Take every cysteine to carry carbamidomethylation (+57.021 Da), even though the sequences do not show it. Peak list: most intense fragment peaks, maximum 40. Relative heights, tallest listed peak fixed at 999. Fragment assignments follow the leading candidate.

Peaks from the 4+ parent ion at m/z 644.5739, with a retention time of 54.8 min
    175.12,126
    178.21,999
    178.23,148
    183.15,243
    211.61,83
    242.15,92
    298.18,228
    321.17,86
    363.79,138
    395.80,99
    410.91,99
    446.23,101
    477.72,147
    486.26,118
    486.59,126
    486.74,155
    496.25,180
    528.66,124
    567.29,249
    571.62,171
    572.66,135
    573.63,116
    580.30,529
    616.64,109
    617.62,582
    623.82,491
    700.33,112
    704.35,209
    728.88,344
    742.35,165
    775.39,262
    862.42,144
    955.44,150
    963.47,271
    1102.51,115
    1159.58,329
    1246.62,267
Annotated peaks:
- y1 +R, 175.12
- y4 +GTY, 496.25
- y5 +A, 567.29
- y6 +H, 704.35
- y7 +A, 775.39
- y8 +S, 862.42
- y9 +T, 963.47
- y11 +PV, 1159.58
- y11++, 580.30
- y12 +S, 1246.62
- y12++, 623.82
- y14++ +PI, 728.88
- y14+++, 486.26
- b8-NH3, 955.44
- b8-H2O++, 477.72
- b9-NH3, 1102.51
- b12-NH3++, 700.33
- internal-PIS, 298.18
Peptide matches: {"QSHKYQAEFPISPVTSAHAGTYR": "fairly high"}
Modified residues: none
Formula: C115H171N33O35
Mass error: +1.9 ppm
Intensity explained: 53%
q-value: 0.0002
Precursor neutral mass: 2574.266 Da
Order not shown by the fragments: Q1-F9, P10-I11, P13-V14, G20-Y22

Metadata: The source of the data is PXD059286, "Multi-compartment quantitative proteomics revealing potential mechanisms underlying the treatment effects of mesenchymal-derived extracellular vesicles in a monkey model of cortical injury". This sample is of Macaca mulatta origin. Conditions of this sample: material: depleted plasma; health: cortical injury of primary motor cortex; time: 14 days after injury (before second infusion). Protein cleavage by trypsin. Acquisition details: instrument Orbitrap Fusion Lumos, fragmentation HCD.